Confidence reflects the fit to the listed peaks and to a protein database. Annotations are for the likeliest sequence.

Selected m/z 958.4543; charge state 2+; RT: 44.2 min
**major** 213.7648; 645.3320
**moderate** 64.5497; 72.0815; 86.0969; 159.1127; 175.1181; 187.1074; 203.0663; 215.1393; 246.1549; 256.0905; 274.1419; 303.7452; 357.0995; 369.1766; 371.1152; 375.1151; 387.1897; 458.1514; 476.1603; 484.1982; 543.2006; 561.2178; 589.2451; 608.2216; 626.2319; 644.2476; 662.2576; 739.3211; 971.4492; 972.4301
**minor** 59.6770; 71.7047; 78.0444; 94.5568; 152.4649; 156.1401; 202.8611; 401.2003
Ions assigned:
72.0815	imm(V)
86.0969	imm(L/I)
159.1127	a(2)+
175.1181	y(1)+
187.1074	b(2)+
203.0663	int(SD)
215.1393	int(TI)
246.1549	y(2)+
274.1419	b(3)+
375.1151	int(SDGD)
401.2003	int(DTIA)
543.2006	b(6)-H2O+
561.2178	b(6)+
644.2476	b(7)-H2O+
645.3320	y(6)+
662.2576	b(7)+
971.4492	y(9)+
Top candidate: SVSDGDTIAVPNDPSNTAR
Conf.: 90%
Modified residues: none
Molecular formula: C77H126N24O33
Monoisotopic mass: 1914.8919 Da
Mass error: +1.1 ppm
Intensity explained: 56%
Precursor neutral mass: 1914.894 Da

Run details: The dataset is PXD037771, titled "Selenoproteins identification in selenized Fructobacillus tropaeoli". Origin (species): Fructobacillus tropaeoli. Cell-free extract separated by SEC (Superdex 200) with ICP-MS detection of Se; main peak collected, reduced (DTT), alkylated (iodoacetamide), trypsin digested on filter; nanoLC C18 90 min gradient, Q Exactive HF MS/MS. Sample details: strain: CRL 2034; material: cell-free extract; medium: MRSf; time: 24 h growth; extract: size-exclusion chromatography selenium peak fraction, trypsin digest. The proteins were cleaved with trypsin. Instrument used: Q Exactive HF. Fragmentation used: HCD.